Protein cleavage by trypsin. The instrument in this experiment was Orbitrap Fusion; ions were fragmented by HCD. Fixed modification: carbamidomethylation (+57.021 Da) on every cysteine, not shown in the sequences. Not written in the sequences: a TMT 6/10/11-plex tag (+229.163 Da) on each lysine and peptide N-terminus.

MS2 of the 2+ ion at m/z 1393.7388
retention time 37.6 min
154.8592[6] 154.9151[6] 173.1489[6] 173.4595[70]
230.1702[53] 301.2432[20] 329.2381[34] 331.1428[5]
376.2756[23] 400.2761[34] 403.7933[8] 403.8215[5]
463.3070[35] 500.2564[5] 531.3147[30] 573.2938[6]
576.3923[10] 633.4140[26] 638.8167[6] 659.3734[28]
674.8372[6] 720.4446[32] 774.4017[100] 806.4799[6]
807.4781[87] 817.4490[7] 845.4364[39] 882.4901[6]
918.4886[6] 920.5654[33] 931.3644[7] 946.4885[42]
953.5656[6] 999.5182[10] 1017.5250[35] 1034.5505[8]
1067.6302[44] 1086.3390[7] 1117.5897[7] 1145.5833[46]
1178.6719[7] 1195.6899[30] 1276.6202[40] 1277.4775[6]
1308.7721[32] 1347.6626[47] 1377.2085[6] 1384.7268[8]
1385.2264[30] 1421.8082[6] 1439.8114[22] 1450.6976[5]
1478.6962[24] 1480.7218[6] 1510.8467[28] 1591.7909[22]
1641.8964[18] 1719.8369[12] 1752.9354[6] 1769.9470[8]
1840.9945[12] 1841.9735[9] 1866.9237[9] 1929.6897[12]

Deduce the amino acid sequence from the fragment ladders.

The precursor appears at m/z 1393.7388 with charge 2+; its neutral mass is 2785.463 Da.

y ladder from the C-terminus, baseline water + proton = 19.018:
y1 376.2756: +357.2578 = K(+229.16)
y2 463.3070: +87.0314 = S
y3 576.3923: +113.0853 = L/I
y4 633.4140: +57.0217 = G
y5 720.4446: +87.0306 = S
y6 807.4781: +87.0335 = S
y7 920.5654: +113.0873 = L/I
y8 1067.6302: +147.0648 = F
y9 1195.6899: +128.0597 = Q
y10 1308.7721: +113.0822 = L/I
y11 1439.8114: +131.0393 = M
y12 1510.8467: +71.0353 = A
y13 1641.8964: +131.0497 = M
y14 1769.9470: +128.0506 = Q
y15 1840.9945: +71.0475 = A
What is left from the last y ion to MH+: 945.48 = unidentified residues

b series from the N-terminal end, starting value H+ (1.007):
b1 329.2381: +328.2308 = V with the terminal +229.16
b2 400.2761: +71.0380 = A
b3 531.3147: +131.0386 = M
b4 659.3734: +128.0587 = Q
b5 774.4017: +115.0283 = D
b6 845.4364: +71.0347 = A
b7 946.4885: +101.0521 = T
b8 1017.5250: +71.0365 = A
b9 1145.5833: +128.0583 = Q
b10 1276.6202: +131.0369 = M
b11 1347.6626: +71.0424 = A
b12 1478.6962: +131.0336 = M
b13 1591.7909: +113.0947 = L/I
b14 1719.8369: +128.0460 = Q
b15 1866.9237: +147.0868 = F

We match the spectrum to VAMQDATAQMAMLQFISSGLSK, calculated mass 2785.458 Da. The masses do not tell L from I, so that choice is not read from the ladders.

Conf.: 0.99
Matched peaks: y1 at 376.2756, y2 at 463.3070, y3 at 576.3923, y4 at 633.4140, y5 at 720.4446, y6 at 807.4781, y7 at 920.5654, y8 at 1067.6302, y9 at 1195.6899, y10 at 1308.7721, y11 at 1439.8114, y12 at 1510.8467, y13 at 1641.8964, y14 at 1769.9470, y15 at 1840.9945, b1 at 329.2381, b2 at 400.2761, b3 at 531.3147, b4 at 659.3734, b5 at 774.4017, b6 at 845.4364, b7 at 946.4885, b8 at 1017.5250, b9 at 1145.5833, b10 at 1276.6202, b11 at 1347.6626, b12 at 1478.6962, b13 at 1591.7909, b14 at 1719.8369, b15 at 1866.9237, y9-NH3 at 1178.6719, y11-H2O at 1421.8082, y14-NH3 at 1752.9354, b8-H2O at 999.5182, a1 at 301.2432, a6 at 817.4490, a7 at 918.4886, a9 at 1117.5897, a12 at 1450.6976, prec-H2O^2 at 1384.7268, prec-NH3^2 at 1385.2264, internal AMQ at 331.1428, whole tag at 230.1702